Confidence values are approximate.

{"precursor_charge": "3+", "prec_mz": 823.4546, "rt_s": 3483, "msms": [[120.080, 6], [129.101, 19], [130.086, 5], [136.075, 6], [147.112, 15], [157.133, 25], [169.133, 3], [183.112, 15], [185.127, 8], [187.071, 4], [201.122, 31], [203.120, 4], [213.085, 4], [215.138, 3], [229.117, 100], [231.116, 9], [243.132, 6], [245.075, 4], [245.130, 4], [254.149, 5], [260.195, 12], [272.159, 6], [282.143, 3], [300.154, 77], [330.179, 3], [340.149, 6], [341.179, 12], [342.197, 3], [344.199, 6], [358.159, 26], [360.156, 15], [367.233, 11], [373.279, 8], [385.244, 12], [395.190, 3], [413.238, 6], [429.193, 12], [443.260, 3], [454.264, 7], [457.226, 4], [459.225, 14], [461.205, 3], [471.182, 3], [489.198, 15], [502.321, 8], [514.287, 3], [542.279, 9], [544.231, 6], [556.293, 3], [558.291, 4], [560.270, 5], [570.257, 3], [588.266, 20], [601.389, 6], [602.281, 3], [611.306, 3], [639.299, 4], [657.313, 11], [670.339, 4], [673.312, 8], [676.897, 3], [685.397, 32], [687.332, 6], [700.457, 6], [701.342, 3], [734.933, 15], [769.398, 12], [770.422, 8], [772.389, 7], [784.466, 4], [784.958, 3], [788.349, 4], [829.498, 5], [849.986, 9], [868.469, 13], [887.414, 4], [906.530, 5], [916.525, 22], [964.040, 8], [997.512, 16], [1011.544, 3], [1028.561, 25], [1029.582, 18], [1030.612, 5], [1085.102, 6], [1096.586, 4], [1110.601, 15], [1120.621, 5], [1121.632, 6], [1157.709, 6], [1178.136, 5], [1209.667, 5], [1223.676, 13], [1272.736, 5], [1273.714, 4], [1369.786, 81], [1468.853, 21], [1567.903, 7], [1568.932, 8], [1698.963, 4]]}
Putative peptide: LDAIEDLMVVPDKISEVVELLK, firm, 99%
Mods: none
Matched intensity: 72%
Observed mass: 2467.342 Da
Order not fixed by the main ion series: K13-I14
Fragment matches:
mz,ion
129.101,y1-H2O
130.086,y1-NH3
147.112,y1
157.133,internal AI-CO
185.127,internal AI
187.071,internal DA
201.122,a2
203.120,internal MV-CO
213.085,internal PD
215.138,internal IE-CO
229.117,b2
231.116,internal MV
243.132,internal IE
245.075,internal ED
245.130,internal LM
260.195,y2
272.159,a3
282.143,b3-H2O
300.154,b3
340.149,internal IED-H2O
341.179,internal PDK
344.199,internal LMV
358.159,internal IED
360.156,internal DLM
373.279,y3
385.244,a4
413.238,b4
429.193,internal DAIE
454.264,internal PDKI
457.226,internal EVVE
459.225,internal DLMV
489.198,internal EDLM
502.321,y4
514.287,a5
542.279,b5
601.389,y5
639.299,b6-H2O
670.339,internal PDKISE
685.397,y12^2+
700.457,y6
734.933,y13^2+
784.466,y14^2+
829.498,y7
849.986,y15^2+
906.530,y16^2+
916.525,y8
964.040,y17^2+
1028.561,y18^2+
1085.102,y19^2+
1120.621,y20^2+
1157.709,y10
1178.136,y21^2+
1272.736,y11
1369.786,y12
1468.853,y13
1698.963,y15

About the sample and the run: Sample origin: Homo sapiens. Recorded for this sample: strain: A549; material: cell lysate immunoprecipitate; extract: anti-FLAG immunoprecipitation. Digestion: trypsin. Instrument: Orbitrap Exploris 480; fragmentation: HCD.